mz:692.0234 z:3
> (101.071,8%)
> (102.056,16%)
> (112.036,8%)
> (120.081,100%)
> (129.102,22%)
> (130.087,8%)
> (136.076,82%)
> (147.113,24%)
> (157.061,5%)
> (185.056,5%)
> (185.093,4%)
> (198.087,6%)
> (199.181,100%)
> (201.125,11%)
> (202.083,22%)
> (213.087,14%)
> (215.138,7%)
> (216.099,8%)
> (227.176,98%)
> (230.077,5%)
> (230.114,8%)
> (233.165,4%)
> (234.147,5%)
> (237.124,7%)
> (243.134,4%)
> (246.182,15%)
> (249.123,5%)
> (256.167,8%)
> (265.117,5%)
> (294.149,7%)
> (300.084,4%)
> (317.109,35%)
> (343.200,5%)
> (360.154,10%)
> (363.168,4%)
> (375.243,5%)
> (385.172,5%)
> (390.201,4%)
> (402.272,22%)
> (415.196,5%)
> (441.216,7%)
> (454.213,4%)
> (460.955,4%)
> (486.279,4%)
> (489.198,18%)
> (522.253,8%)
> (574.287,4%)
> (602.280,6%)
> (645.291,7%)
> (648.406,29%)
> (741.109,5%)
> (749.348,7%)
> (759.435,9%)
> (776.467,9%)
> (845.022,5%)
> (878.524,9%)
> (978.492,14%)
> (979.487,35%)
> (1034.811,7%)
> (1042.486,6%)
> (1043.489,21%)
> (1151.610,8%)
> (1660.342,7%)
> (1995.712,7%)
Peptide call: SNDINTFIEYTQFVGVVK
Chance of being right: 90%
Modifications: none | Formula: C95H144N22O30 | Mass error: +3.1 ppm | Cleavages seen: 8 of 17 | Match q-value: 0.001 | Precursor neutral mass: 2073.048 Da
Fragment annotation:
> (101.071,8%) <imm Q>
> (102.056,16%) <imm E>
> (112.036,8%) <none>
> (120.081,100%) <imm F>
> (129.102,22%) <y1-H2O>
> (130.087,8%) <y1-NH3>
> (136.076,82%) <imm Y>
> (147.113,24%) <y1>
> (157.061,5%) <none>
> (185.056,5%) <b2-NH3>
> (185.093,4%) <none>
> (198.087,6%) <none>
> (199.181,100%) <none>
> (201.125,11%) <none>
> (202.083,22%) <b2>
> (213.087,14%) <none>
> (215.138,7%) <none>
> (216.099,8%) <none>
> (227.176,98%) <none>
> (230.077,5%) <none>
> (230.114,8%) <none>
> (233.165,4%) <none>
> (234.147,5%) <none>
> (237.124,7%) <none>
> (243.134,4%) <none>
> (246.182,15%) <y2>
> (249.123,5%) <none>
> (256.167,8%) <int(VGV)>
> (265.117,5%) <none>
> (294.149,7%) <none>
> (300.084,4%) <b3-NH3>
> (317.109,35%) <b3>
> (343.200,5%) <none>
> (360.154,10%) <none>
> (363.168,4%) <int(NTF)>
> (375.243,5%) <none>
> (385.172,5%) <none>
> (390.201,4%) <int(FIE)>
> (402.272,22%) <y4>
> (415.196,5%) <none>
> (441.216,7%) <none>
> (454.213,4%) <none>
> (460.955,4%) <none>
> (486.279,4%) <none>
> (489.198,18%) <none>
> (522.253,8%) <none>
> (574.287,4%) <none>
> (602.280,6%) <none>
> (645.291,7%) <b6>
> (648.406,29%) <y6>
> (741.109,5%) <none>
> (749.348,7%) <none>
> (759.435,9%) <y7-NH3>
> (776.467,9%) <y7>
> (845.022,5%) <none>
> (878.524,9%) <none>
> (978.492,14%) <none>
> (979.487,35%) <none>
> (1034.811,7%) <none>
> (1042.486,6%) <none>
> (1043.489,21%) <none>
> (1151.610,8%) <y10-H2O>
> (1660.342,7%) <none>
> (1995.712,7%) <none>

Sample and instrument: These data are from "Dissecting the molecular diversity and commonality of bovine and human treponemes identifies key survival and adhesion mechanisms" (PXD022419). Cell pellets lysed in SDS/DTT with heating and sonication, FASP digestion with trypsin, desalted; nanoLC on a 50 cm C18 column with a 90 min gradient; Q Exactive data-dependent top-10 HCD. Recorded for this sample: organism: Treponema pedis; material: cell pellet. Protease for the digest: trypsin. Measurements were performed with Q Exactive as the instrument.